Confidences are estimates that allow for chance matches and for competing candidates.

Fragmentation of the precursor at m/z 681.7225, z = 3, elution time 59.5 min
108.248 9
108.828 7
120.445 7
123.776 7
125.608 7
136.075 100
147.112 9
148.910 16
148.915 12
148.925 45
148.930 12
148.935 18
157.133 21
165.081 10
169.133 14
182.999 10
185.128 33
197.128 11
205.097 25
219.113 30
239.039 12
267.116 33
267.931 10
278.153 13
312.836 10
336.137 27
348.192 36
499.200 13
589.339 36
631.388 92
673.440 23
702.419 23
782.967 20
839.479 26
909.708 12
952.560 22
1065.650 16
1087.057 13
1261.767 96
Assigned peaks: imm Y (136.075) | y11 (1261.767) | y11(2+) (631.388) | y5 (589.339) | b3 (348.192) | b2 (185.128) | int(MGF) (336.137) | y7 (839.479) | int(GF) (205.097) | int(PVLLHL) (673.440) | y6 (702.419) | y8 (952.560) | a2 (157.133) | y14(2+) (782.967) | y9 (1065.650) | int(VP-CO) (169.133) | y2 (278.153) | int(YMGF) (499.200) | int(VP) (197.128) | y1 (147.112)
Hits:
* LAYMGFVPVLLHLPTIMK, probability 99%
Modified residues: none; Elemental formula: C99H159N21O21S2; Calculated mass: 2042.1461 Da; Mass error: -0.2 ppm; Bond coverage: 11 of 17; Neutral mass: 2042.146 Da

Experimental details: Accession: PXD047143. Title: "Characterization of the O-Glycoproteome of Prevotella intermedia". Derived from Prevotella intermedia ATCC 25611 = DSM 20706. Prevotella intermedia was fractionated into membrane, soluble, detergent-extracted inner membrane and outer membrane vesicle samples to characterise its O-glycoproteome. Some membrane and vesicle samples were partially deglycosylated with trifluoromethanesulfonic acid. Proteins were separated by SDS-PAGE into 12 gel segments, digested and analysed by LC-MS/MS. The sample: strain: ATCC 25611. Enzyme used for proteolysis: trypsin. Source instrument: Orbitrap Fusion Lumos.